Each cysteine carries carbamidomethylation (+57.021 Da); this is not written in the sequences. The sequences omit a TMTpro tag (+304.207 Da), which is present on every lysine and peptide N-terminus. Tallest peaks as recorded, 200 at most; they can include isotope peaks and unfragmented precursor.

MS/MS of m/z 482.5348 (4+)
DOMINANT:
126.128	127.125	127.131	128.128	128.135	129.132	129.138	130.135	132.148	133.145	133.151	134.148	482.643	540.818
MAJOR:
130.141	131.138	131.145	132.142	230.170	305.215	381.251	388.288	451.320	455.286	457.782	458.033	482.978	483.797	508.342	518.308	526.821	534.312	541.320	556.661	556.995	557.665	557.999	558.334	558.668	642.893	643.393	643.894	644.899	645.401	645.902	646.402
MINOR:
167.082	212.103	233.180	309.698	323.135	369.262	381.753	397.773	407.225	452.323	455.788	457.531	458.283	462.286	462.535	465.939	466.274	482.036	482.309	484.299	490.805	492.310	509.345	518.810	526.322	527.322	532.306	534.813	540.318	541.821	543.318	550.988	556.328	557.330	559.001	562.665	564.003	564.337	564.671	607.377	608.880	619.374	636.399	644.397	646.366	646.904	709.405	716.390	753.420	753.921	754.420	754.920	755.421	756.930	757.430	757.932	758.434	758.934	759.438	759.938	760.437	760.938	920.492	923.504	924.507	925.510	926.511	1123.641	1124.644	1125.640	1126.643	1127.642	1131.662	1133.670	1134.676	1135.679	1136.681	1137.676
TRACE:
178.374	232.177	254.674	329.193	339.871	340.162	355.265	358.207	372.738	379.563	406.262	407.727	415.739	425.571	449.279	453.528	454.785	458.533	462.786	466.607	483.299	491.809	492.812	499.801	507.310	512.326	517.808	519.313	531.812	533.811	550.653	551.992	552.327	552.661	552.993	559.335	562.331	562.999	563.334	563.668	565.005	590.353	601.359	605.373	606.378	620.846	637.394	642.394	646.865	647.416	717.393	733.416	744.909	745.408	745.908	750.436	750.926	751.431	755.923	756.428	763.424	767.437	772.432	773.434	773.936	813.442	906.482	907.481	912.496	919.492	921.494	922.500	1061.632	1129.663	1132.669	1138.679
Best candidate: KGDGNPNQGK
Conf.: very strong, 99%
Molecular formula: C64[13C]21H142N18[15N]6O25 | Monoisotopic mass: 1926.1105 Da | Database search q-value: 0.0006 | Protein: Ribosome-binding protein 1 (Rrbp1, Q99PL5) | Residues: 722-731 | Protein's organism: Mus musculus | Precursor neutral mass: 1926.110 Da | Stretches of unproven order: G4-N5
Marked peaks:
451.320 y(1)
508.342 y(2)
254.674 y(2)(2+)
636.399 y(3)
750.436 y(4)
369.262 b(1)(2+)
397.773 b(2)(2+)
455.286 b(3)(2+)
540.818 b(5)(2+)
646.366 b(7)(2+)
619.374 y(3)-NH3
733.416 y(4)-NH3
415.739 y(5)-NH3(2+)
531.812 b(5)-H2O(2+)
532.306 b(5)-NH3(2+)
340.162 internal PNQ
305.215 whole tag
126.128 reporter ion
127.125 reporter ion
127.131 reporter ion
128.128 reporter ion
128.135 reporter ion
129.132 reporter ion
129.138 reporter ion
130.135 reporter ion
130.141 reporter ion
131.138 reporter ion
131.145 reporter ion
132.142 reporter ion
132.148 reporter ion
133.145 reporter ion
133.151 reporter ion
134.148 reporter ion
452.323 y(1) isotope
455.788 b(3)(2+) isotope
509.345 y(2) isotope
541.320 b(5)(2+) isotope
541.821 b(5)(2+) 2nd isotope
646.865 b(7)(2+) isotope

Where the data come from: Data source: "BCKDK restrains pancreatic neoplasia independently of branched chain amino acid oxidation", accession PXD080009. Derived from Mus musculus. Experimental condition: material: pancreas tissue; extract: phosphopeptide enrichment (Fe-NTA). Cleaved with trypsin. Fragmentation: HCD; instrument: Orbitrap Fusion Lumos.